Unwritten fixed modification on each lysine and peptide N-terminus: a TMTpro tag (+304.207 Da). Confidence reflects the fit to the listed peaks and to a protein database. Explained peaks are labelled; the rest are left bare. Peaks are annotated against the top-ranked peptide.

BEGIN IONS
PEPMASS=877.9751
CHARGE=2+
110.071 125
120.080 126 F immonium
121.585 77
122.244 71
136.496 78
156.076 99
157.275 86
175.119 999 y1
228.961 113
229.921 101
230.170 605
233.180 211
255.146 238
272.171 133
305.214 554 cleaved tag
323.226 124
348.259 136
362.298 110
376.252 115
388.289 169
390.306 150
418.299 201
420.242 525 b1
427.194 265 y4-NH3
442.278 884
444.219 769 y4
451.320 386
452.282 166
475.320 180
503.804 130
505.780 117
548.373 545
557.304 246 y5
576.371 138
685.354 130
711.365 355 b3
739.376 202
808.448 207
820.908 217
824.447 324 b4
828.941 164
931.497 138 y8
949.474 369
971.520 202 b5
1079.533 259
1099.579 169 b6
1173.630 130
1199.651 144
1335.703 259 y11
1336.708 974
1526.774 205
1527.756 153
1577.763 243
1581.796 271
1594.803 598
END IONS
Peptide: DYQLFQVLPGDR (0.99)
Chemical formula: C74[13C]7H124N18[15N]2O23
Explained intensity: 34%
Taxon: Mus musculus
Observed mass: 1753.936 Da

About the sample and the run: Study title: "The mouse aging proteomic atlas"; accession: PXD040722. This sample is of Mus musculus origin. Recorded for this sample: strain: C57BL/6J; genotype: wild type; mixed in run: ages 6, 15, 24 and 30 months. The protease used was trypsin. Instrument | Orbitrap Fusion Lumos.